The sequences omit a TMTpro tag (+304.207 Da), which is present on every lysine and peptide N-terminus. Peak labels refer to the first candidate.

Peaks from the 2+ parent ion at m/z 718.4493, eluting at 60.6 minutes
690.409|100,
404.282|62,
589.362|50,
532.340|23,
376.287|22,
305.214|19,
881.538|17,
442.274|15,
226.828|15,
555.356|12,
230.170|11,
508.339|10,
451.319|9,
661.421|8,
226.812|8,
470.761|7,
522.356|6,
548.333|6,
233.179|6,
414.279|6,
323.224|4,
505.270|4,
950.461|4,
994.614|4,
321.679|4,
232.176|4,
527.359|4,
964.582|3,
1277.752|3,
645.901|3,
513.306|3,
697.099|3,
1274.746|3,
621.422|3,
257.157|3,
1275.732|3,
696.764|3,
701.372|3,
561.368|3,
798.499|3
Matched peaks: 305.214 = tag ion, 414.279 = a(1), 442.274 = b(1), 451.319 = y(1), 508.339 = y(2), 527.359 = a(2), 555.356 = b(2), 621.422 = y(3), 881.538 = y(5), 994.614 = y(6)
Sequence: HLPYIGK
Match probability: 0.99
Mods: only the fixed ones
Mass error: -0.3 ppm
Explained intensity: 21%
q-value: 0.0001
Residues whose order the peaks leave open: P3-Y4

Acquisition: Proteins were cut into peptides with trypsin. Measurements were performed with Orbitrap Fusion Lumos as the instrument.